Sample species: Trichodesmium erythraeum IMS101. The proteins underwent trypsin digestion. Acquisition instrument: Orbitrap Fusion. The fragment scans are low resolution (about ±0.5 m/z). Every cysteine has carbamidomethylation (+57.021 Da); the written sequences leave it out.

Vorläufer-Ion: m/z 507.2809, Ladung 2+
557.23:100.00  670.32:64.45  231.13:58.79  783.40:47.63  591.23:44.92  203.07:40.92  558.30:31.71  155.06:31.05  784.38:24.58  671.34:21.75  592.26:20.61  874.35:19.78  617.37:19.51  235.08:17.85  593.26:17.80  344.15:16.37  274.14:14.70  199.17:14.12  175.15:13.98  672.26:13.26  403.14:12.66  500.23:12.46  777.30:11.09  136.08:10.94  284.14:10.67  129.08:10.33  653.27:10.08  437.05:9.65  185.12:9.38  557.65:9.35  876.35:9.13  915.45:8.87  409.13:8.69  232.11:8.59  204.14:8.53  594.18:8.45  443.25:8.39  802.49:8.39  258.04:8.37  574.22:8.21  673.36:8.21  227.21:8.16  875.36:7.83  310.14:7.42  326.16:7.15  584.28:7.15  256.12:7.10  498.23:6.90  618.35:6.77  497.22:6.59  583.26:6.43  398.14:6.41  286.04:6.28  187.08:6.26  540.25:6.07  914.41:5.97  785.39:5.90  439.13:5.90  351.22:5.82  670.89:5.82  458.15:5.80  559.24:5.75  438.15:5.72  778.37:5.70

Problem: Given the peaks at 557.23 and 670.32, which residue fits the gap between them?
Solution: Gap of 113.09 observed, consistent with residue mass 113.08 for leucine or isoleucine (L/I).

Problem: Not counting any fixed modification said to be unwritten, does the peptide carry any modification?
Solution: Negative.

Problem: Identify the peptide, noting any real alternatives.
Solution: {"VMILGGGPNR": 0.99}

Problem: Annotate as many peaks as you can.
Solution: y1 175.15 | a2 203.07 | b2 231.13 | b3-H2O 326.16 | b3 344.15 | b4-H2O 439.13 | y4 443.25 | b5-NH3 497.22 | precursor-H2O++ 498.23 | y5 500.23 | y6-NH3 540.25 | y6 557.23 | y7-NH3 653.27 | y7 670.32 | y8 783.40 | y8 isotope 784.38 | y9 914.41

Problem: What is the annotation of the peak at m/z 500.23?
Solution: m/z 500.23 corresponds to y5, i.e. the last 5 residues (GGPNR), charge 1+.

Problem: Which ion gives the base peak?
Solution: The m/z 557.23 peak is y6, meaning the last 6 residues (GGGPNR), charge 1+.

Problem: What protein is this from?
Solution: Carbamoyl phosphate synthase large chain (carB, Q110M4), residues 560 to 569.